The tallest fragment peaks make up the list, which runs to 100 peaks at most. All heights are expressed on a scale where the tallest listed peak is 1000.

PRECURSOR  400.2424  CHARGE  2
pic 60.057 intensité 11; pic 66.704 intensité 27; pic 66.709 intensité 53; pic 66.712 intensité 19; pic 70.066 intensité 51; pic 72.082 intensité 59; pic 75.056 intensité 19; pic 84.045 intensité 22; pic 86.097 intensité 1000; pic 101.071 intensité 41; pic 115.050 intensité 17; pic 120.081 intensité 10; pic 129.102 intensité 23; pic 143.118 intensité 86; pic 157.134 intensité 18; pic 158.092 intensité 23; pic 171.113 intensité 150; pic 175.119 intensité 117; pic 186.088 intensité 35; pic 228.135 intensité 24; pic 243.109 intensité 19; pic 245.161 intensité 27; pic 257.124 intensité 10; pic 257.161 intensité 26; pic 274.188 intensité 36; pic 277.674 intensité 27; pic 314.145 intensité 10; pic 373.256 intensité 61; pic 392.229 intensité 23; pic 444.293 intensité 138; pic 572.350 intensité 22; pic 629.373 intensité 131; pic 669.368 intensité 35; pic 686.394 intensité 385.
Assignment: LGGQAVVR
Reliability: very high
Formula: C34H62N12O10
Calculated mass: 798.4712 Da
Backbone bonds with an ion: 7 of 7
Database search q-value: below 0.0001
Protein match: histidine kinase (MXAN_0712, Q1DEE3)
Peak labels: imm. V 72.082 | imm. Q-NH3 84.045 | imm. L/I 86.097 | imm. Q 101.071 | GG internal 115.050 | a2 143.118 | y1-NH3 158.092 | b2 171.113 | y1 175.119 | GQ internal 186.088 | b3 228.135 | GGQ internal 243.109 | GQA internal 257.124 | y2-NH3 257.161 | y2 274.188 | GGQA internal 314.145 | y3 373.256 | y4 444.293 | y5 572.350 | y6 629.373 | y7-NH3 669.368 | y7 686.394

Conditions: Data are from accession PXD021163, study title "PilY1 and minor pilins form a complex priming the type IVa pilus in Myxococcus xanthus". Sample species: Myxococcus xanthus DK 1622. The protease used was trypsin. Note that the instrument was Q Exactive.